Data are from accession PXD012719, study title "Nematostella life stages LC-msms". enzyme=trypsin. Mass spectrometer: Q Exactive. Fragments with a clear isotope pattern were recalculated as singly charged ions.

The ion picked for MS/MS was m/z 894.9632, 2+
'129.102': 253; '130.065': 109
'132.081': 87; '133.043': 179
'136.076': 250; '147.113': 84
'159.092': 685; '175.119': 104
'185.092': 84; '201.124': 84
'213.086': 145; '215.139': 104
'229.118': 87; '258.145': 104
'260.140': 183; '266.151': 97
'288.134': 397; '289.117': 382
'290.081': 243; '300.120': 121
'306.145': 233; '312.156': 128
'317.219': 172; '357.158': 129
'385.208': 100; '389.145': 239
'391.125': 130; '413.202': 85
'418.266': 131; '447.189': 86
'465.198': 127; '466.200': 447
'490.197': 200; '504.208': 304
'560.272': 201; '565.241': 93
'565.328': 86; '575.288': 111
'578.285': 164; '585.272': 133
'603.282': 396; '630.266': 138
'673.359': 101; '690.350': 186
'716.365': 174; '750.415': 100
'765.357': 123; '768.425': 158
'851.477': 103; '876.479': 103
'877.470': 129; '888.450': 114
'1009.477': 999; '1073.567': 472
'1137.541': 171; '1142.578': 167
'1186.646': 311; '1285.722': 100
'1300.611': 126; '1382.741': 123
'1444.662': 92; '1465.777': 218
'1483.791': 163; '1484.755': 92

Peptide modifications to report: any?
Yes - carbamidomethylation on C3.

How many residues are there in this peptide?
The peptide has 16 residues.

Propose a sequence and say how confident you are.
LTC[+57.0215]EVIGKPTPSVTWT (0.99)

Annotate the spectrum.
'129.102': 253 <?>; '130.065': 109 <?>
'132.081': 87 <?>; '133.043': 179 <immonium C(cam)>
'136.076': 250 <?>; '147.113': 84 <?>
'159.092': 685 <immonium W>; '175.119': 104 <?>
'185.092': 84 <?>; '201.124': 84 <?>
'213.086': 145 <?>; '215.139': 104 <b2>
'229.118': 87 <?>; '258.145': 104 <?>
'260.140': 183 <?>; '266.151': 97 <?>
'288.134': 397 <y2-H2O>; '289.117': 382 <?>
'290.081': 243 <?>; '300.120': 121 <?>
'306.145': 233 <y2>; '312.156': 128 <?>
'317.219': 172 <?>; '357.158': 129 <b3-H2O>
'385.208': 100 <internal TPSV>; '389.145': 239 <?>
'391.125': 130 <?>; '413.202': 85 <?>
'418.266': 131 <?>; '447.189': 86 <?>
'465.198': 127 <?>; '466.200': 447 <?>
'490.197': 200 <internal TC[+57.0215]EV>; '504.208': 304 <b4>
'560.272': 201 <?>; '565.241': 93 <?>
'565.328': 86 <?>; '575.288': 111 <y5-H2O>
'578.285': 164 <?>; '585.272': 133 <b5-H2O>
'603.282': 396 <b5>; '630.266': 138 <?>
'673.359': 101 <?>; '690.350': 186 <y6>
'716.365': 174 <b6>; '750.415': 100 <?>
'765.357': 123 <?>; '768.425': 158 <?>
'851.477': 103 <?>; '876.479': 103 <?>
'877.470': 129 <?>; '888.450': 114 <y8>
'1009.477': 999 <?>; '1073.567': 472 <y10>
'1137.541': 171 <?>; '1142.578': 167 <?>
'1186.646': 311 <y11>; '1285.722': 100 <y12>
'1300.611': 126 <?>; '1382.741': 123 <b13>
'1444.662': 92 <?>; '1465.777': 218 <b14-H2O>
'1483.791': 163 <b14>; '1484.755': 92 <?>

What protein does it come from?
Ig-like domain-containing protein (NEMVEDRAFT_v1g248822, A7T8D1), residues 272 to 287.

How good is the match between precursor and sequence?
Referenced to the computed m/z of 894.9637, the error is -0.5 ppm.